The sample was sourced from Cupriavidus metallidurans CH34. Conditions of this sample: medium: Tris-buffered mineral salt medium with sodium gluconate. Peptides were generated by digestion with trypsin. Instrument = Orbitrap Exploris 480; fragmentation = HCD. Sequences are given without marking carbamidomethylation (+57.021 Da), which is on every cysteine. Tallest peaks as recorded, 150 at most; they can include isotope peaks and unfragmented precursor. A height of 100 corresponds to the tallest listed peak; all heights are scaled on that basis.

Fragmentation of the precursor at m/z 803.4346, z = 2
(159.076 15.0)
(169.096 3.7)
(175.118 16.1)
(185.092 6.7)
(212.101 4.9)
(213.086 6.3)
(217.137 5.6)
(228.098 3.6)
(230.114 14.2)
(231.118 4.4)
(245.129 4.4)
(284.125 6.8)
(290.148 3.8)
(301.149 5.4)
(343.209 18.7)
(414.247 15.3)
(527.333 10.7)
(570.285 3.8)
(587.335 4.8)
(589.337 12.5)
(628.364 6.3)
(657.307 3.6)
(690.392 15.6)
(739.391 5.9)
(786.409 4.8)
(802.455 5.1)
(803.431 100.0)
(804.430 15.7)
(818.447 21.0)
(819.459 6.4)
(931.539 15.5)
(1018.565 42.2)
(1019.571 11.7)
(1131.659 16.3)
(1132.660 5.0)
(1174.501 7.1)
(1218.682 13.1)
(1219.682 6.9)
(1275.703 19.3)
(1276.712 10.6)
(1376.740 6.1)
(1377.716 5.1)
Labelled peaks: 159.076 (b2) | 169.096 (int AP) | 175.118 (y1) | 212.101 (b3-H2O) | 230.114 (b3) | 231.118 (b3 isotope) | 343.209 (y3) | 414.247 (y4) | 527.333 (y5) | 570.285 (b7-H2O) | 690.392 (y6) | 803.431 (prec²⁺) | 818.447 (y7) | 931.539 (y8) | 1018.565 (y9) | 1019.571 (y9 isotope) | 1131.659 (y10) | 1132.660 (y10 isotope) | 1218.682 (y11) | 1219.682 (y11 isotope) | 1275.703 (y12) | 1276.712 (y12 isotope) | 1376.740 (y13)
Assignment: TGATGSLSIQYLAPAR (near certain)
Elemental formula: C70H116N20O23
Calculated monoisotopic mass: 1604.8522 Da
Matched intensity: 77%
Backbone bonds with an ion: 13 of 15
Protein: Thioesterase domain-containing protein (Rmet_1582, Q1LN11)
Protein positions: 86-101
Measured neutral mass: 1604.855 Da